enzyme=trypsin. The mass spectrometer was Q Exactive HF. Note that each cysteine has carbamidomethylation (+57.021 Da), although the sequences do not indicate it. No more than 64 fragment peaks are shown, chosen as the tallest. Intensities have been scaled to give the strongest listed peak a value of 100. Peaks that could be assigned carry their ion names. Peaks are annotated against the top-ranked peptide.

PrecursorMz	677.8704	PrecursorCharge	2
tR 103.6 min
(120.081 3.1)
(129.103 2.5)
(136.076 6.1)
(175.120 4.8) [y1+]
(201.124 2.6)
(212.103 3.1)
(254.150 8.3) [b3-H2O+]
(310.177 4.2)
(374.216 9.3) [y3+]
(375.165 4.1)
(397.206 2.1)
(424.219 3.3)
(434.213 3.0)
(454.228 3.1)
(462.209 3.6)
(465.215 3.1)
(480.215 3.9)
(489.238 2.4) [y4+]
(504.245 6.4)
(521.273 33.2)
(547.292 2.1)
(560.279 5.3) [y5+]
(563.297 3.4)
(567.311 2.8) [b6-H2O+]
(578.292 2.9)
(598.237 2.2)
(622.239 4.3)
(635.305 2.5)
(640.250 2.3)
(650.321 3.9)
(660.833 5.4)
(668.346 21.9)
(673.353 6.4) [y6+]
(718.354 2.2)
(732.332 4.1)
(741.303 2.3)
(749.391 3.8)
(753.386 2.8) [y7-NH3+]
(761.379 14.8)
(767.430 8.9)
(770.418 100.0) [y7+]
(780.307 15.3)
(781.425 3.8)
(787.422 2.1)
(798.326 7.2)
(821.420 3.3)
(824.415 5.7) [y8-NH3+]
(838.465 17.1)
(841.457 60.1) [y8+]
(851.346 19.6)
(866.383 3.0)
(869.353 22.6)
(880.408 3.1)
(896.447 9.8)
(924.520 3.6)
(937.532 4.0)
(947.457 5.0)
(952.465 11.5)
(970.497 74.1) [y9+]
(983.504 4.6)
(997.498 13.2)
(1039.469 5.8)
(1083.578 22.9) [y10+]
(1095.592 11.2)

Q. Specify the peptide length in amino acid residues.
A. Its length is 13 residues.

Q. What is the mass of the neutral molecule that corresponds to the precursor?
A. 1353.726 Da, from (m/z − 1.00728) × 2.

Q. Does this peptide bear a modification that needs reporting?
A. No reportable modification.

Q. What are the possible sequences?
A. GTLLEAPLADAQR (99%)

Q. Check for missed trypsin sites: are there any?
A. None were missed.

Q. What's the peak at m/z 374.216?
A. The ion y3+ accounts for m/z 374.216: the last 3 residues (AQR), charge 1+.

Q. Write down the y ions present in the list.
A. y1, y3, y4, y5, y6, y7, y8, y9 and y10.

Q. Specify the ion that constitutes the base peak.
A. You are looking at y7+ at m/z 770.418, which corresponds to the last 7 residues (PLADAQR), charge 1+.